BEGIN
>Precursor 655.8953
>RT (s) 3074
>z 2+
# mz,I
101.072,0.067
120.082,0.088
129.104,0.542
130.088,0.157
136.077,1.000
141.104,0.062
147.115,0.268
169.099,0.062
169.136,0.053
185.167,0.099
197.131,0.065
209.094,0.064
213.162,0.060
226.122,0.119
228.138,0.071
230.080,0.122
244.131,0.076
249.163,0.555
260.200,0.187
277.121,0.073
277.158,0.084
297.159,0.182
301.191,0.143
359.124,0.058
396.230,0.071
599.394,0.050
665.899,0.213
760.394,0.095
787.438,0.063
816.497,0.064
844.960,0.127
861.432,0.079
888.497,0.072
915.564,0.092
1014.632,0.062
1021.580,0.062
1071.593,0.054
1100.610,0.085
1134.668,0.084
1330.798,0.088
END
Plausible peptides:
#1 PAQVVTNLDLIK, firm
Precursor error: +11.8 ppm | Explained intensity: 32% | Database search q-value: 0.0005 | Residues whose order the peaks leave open: P1-A2, T6-L10
Explained peaks: 147.115 [y1+]; 260.200 [y2+]; 816.497 [y7+]; 915.564 [y8+]; 1014.632 [y9+]; 169.099 [b2+]; 297.159 [b3+]; 396.230 [b4+]; 129.104 [y1-H2O+]; 130.088 [y1-NH3+]; 141.104 [a2+]; 101.072 [imm Q]

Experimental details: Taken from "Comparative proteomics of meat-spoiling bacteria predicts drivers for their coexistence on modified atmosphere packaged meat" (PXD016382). Enzyme: trypsin. Mass spectrometer: Q Exactive HF-X. Fragmentation method: HCD.